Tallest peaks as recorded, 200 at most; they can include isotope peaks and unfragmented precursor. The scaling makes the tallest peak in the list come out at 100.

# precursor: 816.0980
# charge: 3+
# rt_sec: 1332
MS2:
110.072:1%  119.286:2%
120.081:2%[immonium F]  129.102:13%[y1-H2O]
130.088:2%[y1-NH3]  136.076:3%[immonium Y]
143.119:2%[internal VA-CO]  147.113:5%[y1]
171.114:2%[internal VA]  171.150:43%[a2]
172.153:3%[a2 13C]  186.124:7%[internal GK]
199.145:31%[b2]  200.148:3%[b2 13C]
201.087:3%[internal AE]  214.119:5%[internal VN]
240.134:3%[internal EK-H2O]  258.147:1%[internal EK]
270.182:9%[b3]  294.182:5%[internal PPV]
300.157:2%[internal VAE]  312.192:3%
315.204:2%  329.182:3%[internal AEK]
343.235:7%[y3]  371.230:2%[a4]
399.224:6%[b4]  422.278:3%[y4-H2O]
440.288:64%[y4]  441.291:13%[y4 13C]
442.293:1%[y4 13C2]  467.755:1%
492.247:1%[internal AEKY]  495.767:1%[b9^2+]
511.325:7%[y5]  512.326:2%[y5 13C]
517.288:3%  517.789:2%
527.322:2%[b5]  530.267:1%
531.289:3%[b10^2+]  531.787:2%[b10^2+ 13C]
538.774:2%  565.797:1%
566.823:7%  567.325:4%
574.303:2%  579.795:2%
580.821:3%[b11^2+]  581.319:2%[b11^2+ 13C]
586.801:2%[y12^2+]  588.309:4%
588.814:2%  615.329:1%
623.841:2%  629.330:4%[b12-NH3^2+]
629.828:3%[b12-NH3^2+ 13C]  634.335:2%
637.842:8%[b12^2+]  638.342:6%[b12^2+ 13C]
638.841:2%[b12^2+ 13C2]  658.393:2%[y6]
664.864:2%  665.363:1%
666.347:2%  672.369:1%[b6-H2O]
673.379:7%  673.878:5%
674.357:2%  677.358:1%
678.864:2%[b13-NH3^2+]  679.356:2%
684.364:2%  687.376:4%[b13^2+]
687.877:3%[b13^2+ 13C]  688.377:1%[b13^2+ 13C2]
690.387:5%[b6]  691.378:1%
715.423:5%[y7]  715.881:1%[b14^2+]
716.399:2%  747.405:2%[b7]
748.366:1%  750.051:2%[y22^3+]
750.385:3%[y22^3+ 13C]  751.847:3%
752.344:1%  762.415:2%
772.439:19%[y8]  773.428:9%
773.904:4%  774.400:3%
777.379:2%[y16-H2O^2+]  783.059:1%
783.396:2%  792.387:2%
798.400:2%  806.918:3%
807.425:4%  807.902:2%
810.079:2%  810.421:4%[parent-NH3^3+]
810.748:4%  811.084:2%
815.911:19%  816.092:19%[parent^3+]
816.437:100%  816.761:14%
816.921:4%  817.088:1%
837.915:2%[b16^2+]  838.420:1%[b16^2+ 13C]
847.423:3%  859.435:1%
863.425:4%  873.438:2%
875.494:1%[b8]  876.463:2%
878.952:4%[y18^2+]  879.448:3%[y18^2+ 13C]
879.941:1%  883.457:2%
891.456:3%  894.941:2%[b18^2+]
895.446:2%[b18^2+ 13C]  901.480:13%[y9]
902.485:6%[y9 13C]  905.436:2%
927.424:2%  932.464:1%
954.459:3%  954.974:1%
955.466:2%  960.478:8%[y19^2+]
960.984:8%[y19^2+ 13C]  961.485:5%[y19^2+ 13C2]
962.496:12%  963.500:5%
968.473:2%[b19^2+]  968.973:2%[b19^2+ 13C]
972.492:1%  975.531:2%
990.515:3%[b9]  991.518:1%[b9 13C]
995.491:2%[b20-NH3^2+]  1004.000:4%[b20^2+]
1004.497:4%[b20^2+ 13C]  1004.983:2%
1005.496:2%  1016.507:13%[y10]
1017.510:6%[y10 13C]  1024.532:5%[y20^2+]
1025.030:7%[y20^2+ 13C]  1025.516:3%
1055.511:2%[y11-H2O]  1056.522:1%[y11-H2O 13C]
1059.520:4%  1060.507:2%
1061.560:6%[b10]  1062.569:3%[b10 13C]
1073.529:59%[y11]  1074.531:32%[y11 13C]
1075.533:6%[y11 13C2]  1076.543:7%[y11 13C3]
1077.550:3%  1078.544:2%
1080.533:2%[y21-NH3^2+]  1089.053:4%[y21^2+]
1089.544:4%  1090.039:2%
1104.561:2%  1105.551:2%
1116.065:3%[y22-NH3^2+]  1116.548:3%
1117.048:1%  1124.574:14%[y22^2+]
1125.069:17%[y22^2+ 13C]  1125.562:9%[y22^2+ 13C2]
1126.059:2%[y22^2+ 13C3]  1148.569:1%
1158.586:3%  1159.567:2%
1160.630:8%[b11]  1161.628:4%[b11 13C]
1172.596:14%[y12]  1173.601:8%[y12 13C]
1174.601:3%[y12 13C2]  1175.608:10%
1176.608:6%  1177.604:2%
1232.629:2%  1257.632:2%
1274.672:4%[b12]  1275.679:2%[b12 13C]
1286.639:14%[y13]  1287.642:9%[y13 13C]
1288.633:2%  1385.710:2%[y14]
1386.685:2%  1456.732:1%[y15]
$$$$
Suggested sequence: VVAEKYGKDAVNVGDEGGFAPPVK (confident, 99%)
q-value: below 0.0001
Source protein: Enolase (eno, Q6M075)
Position in protein: 194-217
Precursor neutral mass: 2445.272 Da
Order not fixed by the main ion series: P22-V23

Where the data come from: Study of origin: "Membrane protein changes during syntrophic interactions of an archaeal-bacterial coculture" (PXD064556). The study covers Nitratidesulfovibrio vulgaris str. Hildenborough and Methanococcus maripaludis S2. Sample details: treatment: monoculture; material: whole cells; medium: CCMA medium, anaerobic, 37 °C; time: stationary phase. For digestion, trypsin was used. Which instrument and fragmentation? Orbitrap Exploris 480 and HCD.